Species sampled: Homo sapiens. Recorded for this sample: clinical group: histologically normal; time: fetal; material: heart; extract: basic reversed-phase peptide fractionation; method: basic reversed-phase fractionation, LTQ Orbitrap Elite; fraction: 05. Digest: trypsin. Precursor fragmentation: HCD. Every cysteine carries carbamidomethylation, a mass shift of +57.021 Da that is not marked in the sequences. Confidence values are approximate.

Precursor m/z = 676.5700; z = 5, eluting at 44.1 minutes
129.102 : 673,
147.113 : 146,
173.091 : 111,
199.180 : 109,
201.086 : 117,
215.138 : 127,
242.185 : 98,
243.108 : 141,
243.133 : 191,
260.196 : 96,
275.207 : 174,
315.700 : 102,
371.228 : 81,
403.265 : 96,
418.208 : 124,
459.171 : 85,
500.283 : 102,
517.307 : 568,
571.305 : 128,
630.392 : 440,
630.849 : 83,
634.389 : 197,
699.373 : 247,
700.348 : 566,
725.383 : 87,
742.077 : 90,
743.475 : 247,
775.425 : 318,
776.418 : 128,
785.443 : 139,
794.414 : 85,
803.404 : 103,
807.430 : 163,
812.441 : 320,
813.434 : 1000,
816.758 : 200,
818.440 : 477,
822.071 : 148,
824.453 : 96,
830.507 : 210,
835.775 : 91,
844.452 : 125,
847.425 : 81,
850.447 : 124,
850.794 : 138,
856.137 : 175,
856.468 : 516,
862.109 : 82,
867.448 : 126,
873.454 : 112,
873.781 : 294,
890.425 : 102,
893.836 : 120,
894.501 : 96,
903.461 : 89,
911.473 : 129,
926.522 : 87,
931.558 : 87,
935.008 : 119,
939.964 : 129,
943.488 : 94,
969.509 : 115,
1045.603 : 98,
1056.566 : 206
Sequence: KLAEQ[Deamidated]ELIETSERVQLLHSQNTSLINQKK, probability 99%
Mods: deamidation on Q5 | Elemental formula: C145H248N42O50 | Monoisotopic mass: 3377.8154 Da | Precursor error: -0.5 ppm | Backbone bonds with an ion: 18 of 28 | Observed mass: 3377.814 Da | Order not shown by the fragments: K1-L2, A3-Q5, T10-L16, S19-Q20
Identified fragments: [(129.102, "y1-H2O+"), (147.113, "y1+"), (173.091, "internal-AE-CO"), (201.086, "internal-AE"), (215.138, "internal-EL-CO"), (242.185, "b2+"), (243.108, "internal-QN"), (243.133, "internal-EL"), (275.207, "y2+"), (315.700, "y5++"), (403.265, "y3+"), (459.171, "internal-AEQ[Deamidated]E"), (500.283, "y4-NH3+"), (517.307, "y4+"), (571.305, "b5+"), (630.392, "y5+"), (630.849, "y11++"), (699.373, "y12++"), (700.348, "b6+"), (743.475, "y6+"), (775.425, "y20+++"), (785.443, "a7+"), (813.434, "b7+"), (816.758, "b21+++"), (818.440, "y21+++"), (830.507, "y7+"), (850.447, "b22+++"), (856.137, "y22+++"), (856.468, "y22+++ isotope"), (893.836, "y23+++"), (926.522, "b8+"), (931.558, "y8+"), (935.008, "b16++"), (1045.603, "y9+")]